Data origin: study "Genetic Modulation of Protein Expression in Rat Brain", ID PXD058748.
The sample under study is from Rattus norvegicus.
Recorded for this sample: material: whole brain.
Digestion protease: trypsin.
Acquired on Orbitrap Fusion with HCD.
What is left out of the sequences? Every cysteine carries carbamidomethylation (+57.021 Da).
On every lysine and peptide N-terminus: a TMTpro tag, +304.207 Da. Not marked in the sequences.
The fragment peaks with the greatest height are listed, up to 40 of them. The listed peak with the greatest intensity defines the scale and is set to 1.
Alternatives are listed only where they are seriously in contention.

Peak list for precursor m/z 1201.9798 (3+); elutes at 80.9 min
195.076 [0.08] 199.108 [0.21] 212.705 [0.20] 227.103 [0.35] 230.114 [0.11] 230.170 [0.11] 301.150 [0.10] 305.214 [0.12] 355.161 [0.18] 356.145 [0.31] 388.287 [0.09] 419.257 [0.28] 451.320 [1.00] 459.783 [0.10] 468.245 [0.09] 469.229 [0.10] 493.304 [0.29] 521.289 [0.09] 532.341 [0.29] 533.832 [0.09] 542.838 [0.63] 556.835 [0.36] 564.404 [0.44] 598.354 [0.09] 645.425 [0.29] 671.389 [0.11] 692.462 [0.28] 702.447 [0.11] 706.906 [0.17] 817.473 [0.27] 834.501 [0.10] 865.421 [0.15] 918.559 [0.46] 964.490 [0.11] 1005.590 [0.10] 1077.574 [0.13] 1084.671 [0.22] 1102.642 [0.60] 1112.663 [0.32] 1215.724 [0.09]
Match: NILGDM[+15.9949]LVTQALDSQNPEELPSPEQLK
Certainty: very likely, 90%
Other possibilities: none
PTMs: oxidation on M6 | Calculated monoisotopic mass: 3602.8999 Da | Share of listed intensity explained: 67% | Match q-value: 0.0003 | Taxon: Rattus norvegicus | Neutral mass: 3602.918 Da | Stretches of unproven order: M6-E19, P23-E24
Ion assignments: 199.108 int PE-28 | 227.103 int PE | 230.114 int TQ | 301.150 int TQA | 305.214 whole tag | 355.161 int PEQ | 356.145 int PEE | 419.257 b1 | 451.320 y1 | 459.783 y5^2 | 468.245 int PEQL | 469.229 int PEEL | 532.341 b2 | 564.404 y2 | 645.425 b3 | 692.462 y3 | 702.447 b4 | 817.473 b5 | 918.559 y5 | 1005.590 y6 | 1102.642 y7 | 1112.663 b8-64 | 1215.724 y8